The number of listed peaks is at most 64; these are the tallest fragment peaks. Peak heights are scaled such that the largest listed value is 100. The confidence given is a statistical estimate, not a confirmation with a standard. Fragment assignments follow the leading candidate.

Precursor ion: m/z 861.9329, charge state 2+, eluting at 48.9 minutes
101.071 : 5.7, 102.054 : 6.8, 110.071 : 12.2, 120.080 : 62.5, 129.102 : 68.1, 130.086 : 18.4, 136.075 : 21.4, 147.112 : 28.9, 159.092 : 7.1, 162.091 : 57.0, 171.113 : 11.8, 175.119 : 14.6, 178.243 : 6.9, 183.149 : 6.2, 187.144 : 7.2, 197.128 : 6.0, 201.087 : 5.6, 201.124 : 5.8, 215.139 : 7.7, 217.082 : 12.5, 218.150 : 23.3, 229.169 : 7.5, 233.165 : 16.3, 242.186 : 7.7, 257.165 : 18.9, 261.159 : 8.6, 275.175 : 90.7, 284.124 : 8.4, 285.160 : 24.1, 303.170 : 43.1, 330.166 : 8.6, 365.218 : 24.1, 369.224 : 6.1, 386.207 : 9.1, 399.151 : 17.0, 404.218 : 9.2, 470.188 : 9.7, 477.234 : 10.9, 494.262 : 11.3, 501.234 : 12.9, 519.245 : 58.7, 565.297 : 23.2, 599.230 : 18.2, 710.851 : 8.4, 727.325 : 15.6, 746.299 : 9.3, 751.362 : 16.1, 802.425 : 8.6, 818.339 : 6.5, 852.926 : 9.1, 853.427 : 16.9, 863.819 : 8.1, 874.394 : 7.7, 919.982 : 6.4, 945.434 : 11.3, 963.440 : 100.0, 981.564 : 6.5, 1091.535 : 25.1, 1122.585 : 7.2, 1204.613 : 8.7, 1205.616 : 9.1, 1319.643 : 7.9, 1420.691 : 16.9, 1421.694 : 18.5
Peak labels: 147.112 = y1+ | 218.150 = y2+ | 365.218 = y3+ | 494.262 = y4+ | 565.297 = y5+ | 751.362 = y7+ | 963.440 = y9+ | 1091.535 = y10+ | 1204.613 = y11+ | 1319.643 = y12+ | 1420.691 = y13+ | 710.851 = y13++ | 303.170 = b2+ | 404.218 = b3+ | 519.245 = b4+ | 129.102 = y1-H2O+ | 130.086 = y1-NH3+ | 201.124 = y2-NH3+ | 477.234 = y4-NH3+ | 945.434 = y9-H2O+ | 285.160 = b2-H2O+ | 386.207 = b3-H2O+ | 501.234 = b4-H2O+ | 162.091 = a1+ | 275.175 = a2+ | 852.926 = p-H2O++ | 187.144 = IT-CO internal | 197.128 = IT-H2O internal | 201.087 = AE internal | 215.139 = IT internal | 217.082 = TD internal | 242.186 = IK internal | 284.124 = PDA internal | 330.166 = ITD internal | 399.151 = PDAD internal | 470.188 = PDADA internal | 599.230 = PDADAE internal | 102.054 = E immonium | 120.080 = F immonium | 853.427 = p-H2O++ M+1 | 1205.616 = y11+ M+1 | 1421.694 = y13+ M+1
Leading candidate: [Acetyl]-FITDIKPDADAEFAK - good
Modifications: acetylation on the N-terminus; Chemical formula: C79H119N17O26; Calculated mass: 1721.8512 Da; Precursor error: +0.0 ppm; Backbone bonds with an ion: 11 of 14; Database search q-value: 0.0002

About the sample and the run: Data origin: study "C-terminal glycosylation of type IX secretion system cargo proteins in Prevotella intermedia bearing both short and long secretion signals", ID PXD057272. Material from Prevotella intermedia ATCC 25611 = DSM 20706 was analysed. Conditions of this sample: strain: ATCC 25611; medium: brain-heart infusion and tryptic soy broth with hemin, vitamin K and cysteine; time: 24 h growth. Proteolysis was carried out with trypsin. Mass spectrometer used: Orbitrap Fusion Lumos.